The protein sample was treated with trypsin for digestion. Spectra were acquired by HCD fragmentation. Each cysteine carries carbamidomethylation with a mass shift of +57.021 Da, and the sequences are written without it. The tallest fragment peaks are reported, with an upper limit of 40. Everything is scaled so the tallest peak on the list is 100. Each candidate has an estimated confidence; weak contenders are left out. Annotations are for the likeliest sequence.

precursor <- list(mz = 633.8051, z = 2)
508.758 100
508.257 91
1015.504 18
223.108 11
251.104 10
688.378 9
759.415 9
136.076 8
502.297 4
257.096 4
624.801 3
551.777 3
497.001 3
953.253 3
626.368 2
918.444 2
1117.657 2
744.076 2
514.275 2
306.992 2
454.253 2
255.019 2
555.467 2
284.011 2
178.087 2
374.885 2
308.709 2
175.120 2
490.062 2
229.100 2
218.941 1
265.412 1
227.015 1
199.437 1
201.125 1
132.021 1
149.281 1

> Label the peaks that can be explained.
y1	175.120
y4	502.297
y5	688.378
y6	759.415
y8++	508.758
b2	251.104
a2	223.108
precursor-H2O++	624.801
immonium Y	136.076

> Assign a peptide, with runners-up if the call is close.
YSPCAWEVVR
ID confidence: 95%

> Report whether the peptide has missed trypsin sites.
Missed sites: 0.

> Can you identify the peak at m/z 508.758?
The peak at m/z 508.758 is assigned to y8++, which represents the last 8 residues (PCAWEVVR), charge 2+.